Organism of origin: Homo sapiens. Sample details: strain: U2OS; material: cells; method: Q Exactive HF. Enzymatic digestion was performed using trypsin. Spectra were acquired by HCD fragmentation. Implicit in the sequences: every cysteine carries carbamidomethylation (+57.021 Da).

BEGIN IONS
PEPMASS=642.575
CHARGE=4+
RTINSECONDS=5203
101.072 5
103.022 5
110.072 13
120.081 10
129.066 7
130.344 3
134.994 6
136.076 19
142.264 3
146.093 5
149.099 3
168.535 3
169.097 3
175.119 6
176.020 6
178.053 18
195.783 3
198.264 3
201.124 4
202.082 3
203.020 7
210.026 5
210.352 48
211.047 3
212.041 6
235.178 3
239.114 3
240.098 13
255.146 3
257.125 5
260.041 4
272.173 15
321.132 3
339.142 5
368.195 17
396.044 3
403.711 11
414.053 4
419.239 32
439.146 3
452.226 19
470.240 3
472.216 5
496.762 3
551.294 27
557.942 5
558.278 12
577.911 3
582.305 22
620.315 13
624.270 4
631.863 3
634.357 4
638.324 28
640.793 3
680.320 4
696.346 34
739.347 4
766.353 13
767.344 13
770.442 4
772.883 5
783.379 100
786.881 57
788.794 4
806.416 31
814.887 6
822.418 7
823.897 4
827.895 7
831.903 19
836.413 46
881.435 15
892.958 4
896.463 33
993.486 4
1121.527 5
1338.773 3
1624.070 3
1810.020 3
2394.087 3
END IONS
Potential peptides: {"NSHLVSPAVSNSHQNVLSNYFPR": "confident"}
Elemental formula: C112H171N35O35; Theoretical neutral mass: 2566.2677 Da; Protein: DNA-dependent metalloprotease SPRTN (SPRTN, Q9H040); Taxon: Homo sapiens; Order not fixed by the main ion series: N1-S2, N11-N15
Peak labels: y6 = 783.379 | b15^2+ = 786.881 | b16^2+ = 836.413 | y5 = 696.346 | y7 = 896.463 | y3 = 419.239 | b8 = 806.416 | b6 = 638.324 | b5 = 551.294 | y4 = 582.305 | b4 = 452.226 | y14^2+ = 831.903 | imm(Y) = 136.076 | b7^2+ = 368.195 | y15^2+ = 881.435 | y2 = 272.173 | y6-NH3 = 766.353 | imm(H) = 110.072 | b6-H2O = 620.315 | b8^2+ = 403.711 | imm(F) = 120.081 | b16-NH3^2+ = 827.895 | y1 = 175.119 | b16^3+ = 557.942 | b3 = 339.142 | imm(Q) = 101.072 | b17^2+ = 892.958 | b19^2+ = 993.486 | int(LS) = 201.124 | int(PA) = 169.097 | b2 = 202.082 | y2-NH3 = 255.146 | b10^2+ = 496.762 | b3-H2O = 321.132